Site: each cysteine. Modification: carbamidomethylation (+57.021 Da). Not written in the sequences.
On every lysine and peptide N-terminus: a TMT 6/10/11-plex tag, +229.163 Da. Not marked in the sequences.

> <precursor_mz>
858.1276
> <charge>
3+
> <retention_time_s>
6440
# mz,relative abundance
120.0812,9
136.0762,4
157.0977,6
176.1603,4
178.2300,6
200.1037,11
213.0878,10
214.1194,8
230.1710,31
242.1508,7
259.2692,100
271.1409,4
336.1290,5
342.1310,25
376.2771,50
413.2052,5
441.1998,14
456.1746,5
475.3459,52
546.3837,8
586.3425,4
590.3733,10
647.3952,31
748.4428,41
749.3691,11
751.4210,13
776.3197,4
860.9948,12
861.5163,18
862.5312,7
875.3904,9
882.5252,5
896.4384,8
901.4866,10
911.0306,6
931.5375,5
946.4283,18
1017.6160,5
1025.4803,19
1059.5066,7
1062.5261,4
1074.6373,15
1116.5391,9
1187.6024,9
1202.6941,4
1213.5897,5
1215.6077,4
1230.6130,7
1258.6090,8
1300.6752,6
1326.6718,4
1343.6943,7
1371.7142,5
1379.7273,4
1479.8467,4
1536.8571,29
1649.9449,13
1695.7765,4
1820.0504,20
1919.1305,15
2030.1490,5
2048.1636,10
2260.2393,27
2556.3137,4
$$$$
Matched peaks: 376.2771: y1, 751.4210: y4, 749.3691: b4, 896.4384: b5, 1025.4803: b6, 120.0812: Imm-F, 136.0762: Imm-Y, 230.1710: tag ion
Sequences that fit:
- EFNEFELQLLLSEPYDK: fairly confident, 90%
Molecular formula: C114[13C]8H184N22[15N]2O36
Theoretical neutral mass: 2571.3514 Da
Error: +3.7 ppm
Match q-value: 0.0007
Protein: Peptide chain release factor 2 (prfB, P28367)
Residues: 108-124
Observed mass: 2571.361 Da
Residues whose order the peaks leave open: E1-E4, L7-E13, P14-D16

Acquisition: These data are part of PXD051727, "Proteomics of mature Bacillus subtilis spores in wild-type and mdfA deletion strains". Material from Bacillus subtilis PY79 was analysed. Experimental condition: strain: PY79; material: mature spores; extract: high pH reversed-phase peptide fraction; fraction: 3. The sample was digested using trypsin. The instrument used was Orbitrap Fusion.